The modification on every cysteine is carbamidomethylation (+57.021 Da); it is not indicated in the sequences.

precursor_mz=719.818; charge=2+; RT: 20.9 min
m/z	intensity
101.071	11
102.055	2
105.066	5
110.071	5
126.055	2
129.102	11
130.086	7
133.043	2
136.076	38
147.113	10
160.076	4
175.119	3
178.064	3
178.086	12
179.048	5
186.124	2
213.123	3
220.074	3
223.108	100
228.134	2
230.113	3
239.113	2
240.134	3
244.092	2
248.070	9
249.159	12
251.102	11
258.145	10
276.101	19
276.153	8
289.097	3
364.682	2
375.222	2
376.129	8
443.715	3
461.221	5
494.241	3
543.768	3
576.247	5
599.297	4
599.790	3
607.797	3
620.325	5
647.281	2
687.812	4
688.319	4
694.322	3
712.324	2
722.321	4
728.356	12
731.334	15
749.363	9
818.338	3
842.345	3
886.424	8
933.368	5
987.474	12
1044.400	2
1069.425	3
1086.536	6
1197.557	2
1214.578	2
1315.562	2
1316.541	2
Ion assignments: 101.071 imm. Q | 133.043 imm. C(cam) | 136.076 imm. Y | 179.048 y1 | 244.092 int(ADG) | 249.159 a2 | 276.101 y2 | 461.221 y4 | 576.247 y5 | 647.281 y6 | 818.338 y8 | 933.368 y9 | 1044.400 y10-NH3
Proposed peptide: LYTQDGNADGKPC
Estimated confidence: 90%
Calculated mass: 1437.6194 Da
Matched intensity: 24%
From protein: Matrix metalloproteinase-9 (MMP9, P14780)
Protein positions: 276-288
Precursor neutral mass: 1437.621 Da

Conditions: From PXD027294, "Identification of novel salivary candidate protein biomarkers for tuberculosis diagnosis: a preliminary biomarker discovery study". The biological material was derived from Homo sapiens. Sample conditions: material: saliva. Proteolytic enzyme: trypsin. Spectra were recorded on Q Exactive using HCD fragmentation.